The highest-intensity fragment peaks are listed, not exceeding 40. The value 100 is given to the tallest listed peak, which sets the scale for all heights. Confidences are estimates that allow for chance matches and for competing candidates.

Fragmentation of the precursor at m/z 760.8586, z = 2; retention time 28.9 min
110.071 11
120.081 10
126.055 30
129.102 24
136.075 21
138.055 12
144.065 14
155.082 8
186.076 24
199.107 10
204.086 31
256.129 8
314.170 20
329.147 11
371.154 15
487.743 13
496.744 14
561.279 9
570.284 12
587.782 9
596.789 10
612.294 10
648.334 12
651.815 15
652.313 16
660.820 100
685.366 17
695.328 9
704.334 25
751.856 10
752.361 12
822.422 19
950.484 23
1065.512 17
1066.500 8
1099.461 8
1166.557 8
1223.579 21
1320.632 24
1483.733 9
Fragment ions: 329.147 (y2) | 685.366 (y5) | 822.422 (y6) | 950.484 (y7) | 1065.512 (y8) | 1166.557 (y9) | 1223.579 (y10) | 612.294 (y10 2+) | 1320.632 (y11) | 660.820 (y11 2+) | 704.334 (y12 2+) | 596.789 (b11 2+) | 651.815 (y11-H2O 2+) | 695.328 (y12-H2O 2+) | 587.782 (b11-H2O 2+) | 751.856 (p-H2O 2+) | 155.082 (internal PG) | 256.129 (internal PGT) | 371.154 (internal PGTD) | 110.071 (immonium H) | 120.081 (immonium F) | 136.075 (immonium Y) | 652.313 (y11-H2O 2+ iso1) | 752.361 (p-H2O 2+ iso1)
First choice: (ac)-ASPGTDQHRVTFY - high
Calculated mass: 1519.7056 Da
Cleavages seen: 9 of 12
Source protein: Protein YIPF (LOC103524890, A0A1S3DW81)
Location: 2-14
Precursor neutral mass: 1519.703 Da
Stretches of unproven order: R9-T11, F12-Y13

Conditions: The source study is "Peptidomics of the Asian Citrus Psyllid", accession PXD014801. The analysed material came from Diaphorina citri. The peptides were not produced by a protease digestion step. Which instrument? Orbitrap Fusion Lumos.